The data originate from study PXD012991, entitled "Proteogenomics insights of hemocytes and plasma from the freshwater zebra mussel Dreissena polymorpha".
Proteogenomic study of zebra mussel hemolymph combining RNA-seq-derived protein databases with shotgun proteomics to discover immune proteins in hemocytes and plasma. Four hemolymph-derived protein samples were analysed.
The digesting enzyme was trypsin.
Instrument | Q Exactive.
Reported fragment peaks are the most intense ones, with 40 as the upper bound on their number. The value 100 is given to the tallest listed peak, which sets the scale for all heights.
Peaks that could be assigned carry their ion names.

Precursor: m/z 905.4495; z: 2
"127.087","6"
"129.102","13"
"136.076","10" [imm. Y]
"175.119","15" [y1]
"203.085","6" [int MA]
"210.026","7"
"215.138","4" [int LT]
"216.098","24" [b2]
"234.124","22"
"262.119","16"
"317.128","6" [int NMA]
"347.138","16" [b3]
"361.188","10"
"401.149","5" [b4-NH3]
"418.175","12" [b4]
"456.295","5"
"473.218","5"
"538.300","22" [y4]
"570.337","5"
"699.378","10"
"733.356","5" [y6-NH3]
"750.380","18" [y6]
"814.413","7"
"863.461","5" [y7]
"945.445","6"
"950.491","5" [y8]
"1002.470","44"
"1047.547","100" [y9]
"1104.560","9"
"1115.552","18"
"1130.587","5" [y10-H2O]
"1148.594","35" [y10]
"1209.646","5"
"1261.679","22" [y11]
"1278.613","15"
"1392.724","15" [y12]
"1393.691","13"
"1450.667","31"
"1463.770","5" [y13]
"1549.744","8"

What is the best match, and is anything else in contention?
TNMAMLTPSIPDYTVR
Match confidence: 99%

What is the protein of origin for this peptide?
phosphoenolpyruvate carboxykinase (GTP) (DPMN_174514, A0A9D4E6I1), residues 312 to 327.

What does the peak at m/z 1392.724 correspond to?
What appears at m/z 1392.724 is y12, namely the last 12 residues (MLTPSIPDYTVR), charge 1+.

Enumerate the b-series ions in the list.
b2, b3 and b4.

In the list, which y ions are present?
y1, y4, y6, y7, y8, y9, y10, y11, y12 and y13.